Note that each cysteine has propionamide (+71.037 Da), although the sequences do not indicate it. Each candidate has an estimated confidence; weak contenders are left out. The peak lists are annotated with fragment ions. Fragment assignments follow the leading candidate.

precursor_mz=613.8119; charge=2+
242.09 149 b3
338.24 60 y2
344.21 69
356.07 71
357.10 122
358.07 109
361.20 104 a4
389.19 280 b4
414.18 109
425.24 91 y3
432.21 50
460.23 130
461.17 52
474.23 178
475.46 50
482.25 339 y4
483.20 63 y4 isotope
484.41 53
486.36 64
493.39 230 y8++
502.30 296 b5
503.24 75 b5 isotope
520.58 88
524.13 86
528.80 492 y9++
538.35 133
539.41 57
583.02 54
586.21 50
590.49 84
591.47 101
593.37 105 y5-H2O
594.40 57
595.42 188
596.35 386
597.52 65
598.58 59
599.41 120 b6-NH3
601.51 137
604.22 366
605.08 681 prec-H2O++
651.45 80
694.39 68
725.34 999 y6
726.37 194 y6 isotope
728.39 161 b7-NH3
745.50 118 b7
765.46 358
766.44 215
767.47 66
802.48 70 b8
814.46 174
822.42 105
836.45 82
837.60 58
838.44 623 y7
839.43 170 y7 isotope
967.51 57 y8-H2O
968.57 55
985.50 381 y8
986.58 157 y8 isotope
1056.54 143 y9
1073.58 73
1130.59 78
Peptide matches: {"GLAFINEGSYR": "99%"}
Modified residues: none | Mass error: +0.1 ppm | Bond coverage: 7 of 10 | Stretches of unproven order: G1-L2, N6-E7, Y10-R11

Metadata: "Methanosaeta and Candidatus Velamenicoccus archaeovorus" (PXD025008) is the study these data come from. The proteins had been digested by trypsin. MS instrument: LTQ Orbitrap Velos | fragmentation: CID. Fragment m/z values are accurate only to about 0.5.